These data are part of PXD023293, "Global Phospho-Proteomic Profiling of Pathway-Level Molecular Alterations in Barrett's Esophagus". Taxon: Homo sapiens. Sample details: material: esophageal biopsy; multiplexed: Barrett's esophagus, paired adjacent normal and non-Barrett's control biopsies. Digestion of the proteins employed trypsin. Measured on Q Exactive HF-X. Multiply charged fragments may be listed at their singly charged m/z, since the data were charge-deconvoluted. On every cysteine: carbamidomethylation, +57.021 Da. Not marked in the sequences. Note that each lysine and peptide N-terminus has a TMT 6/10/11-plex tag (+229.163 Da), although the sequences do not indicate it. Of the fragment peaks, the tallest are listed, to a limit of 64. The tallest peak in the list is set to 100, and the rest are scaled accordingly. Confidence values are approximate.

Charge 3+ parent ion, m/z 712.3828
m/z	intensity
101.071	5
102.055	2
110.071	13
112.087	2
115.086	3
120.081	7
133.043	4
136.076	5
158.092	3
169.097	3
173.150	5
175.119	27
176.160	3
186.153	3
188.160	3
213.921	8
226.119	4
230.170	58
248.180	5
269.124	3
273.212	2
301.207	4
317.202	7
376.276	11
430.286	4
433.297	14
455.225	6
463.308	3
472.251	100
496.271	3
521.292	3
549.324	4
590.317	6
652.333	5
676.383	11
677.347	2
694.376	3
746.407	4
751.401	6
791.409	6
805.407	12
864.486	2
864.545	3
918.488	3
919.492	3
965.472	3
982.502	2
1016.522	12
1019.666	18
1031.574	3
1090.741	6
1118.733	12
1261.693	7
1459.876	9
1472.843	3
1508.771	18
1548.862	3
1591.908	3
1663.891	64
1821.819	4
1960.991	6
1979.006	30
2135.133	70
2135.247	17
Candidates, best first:
1. SLCSQLLCKDPAER (very strong)
Mods: only the fixed ones
Molecular formula: C84[13C]8H157N23[15N]2O28S2
Theoretical neutral mass: 2134.1280 Da
Precursor error: -0.7 ppm
Cleavages seen: 10 of 13
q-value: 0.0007
Species: Homo sapiens
Residues whose order the peaks leave open: C8-K9, P11-E13
Labelled peaks:
472.251: y4
2135.133: prec
1663.891: b10
230.170: whole tag
175.119: y1
805.407: b5
317.202: b1
590.317: b3
455.225: y4-NH3
101.071: immonium Q
746.407: LCKD internal
430.286: b2
133.043: immonium C(cam)
158.092: y1-NH3
919.492: b6 M+1
918.488: b6
1031.574: b7
1548.862: b9
677.347: b4
102.055: immonium E
112.087: immonium R-NH3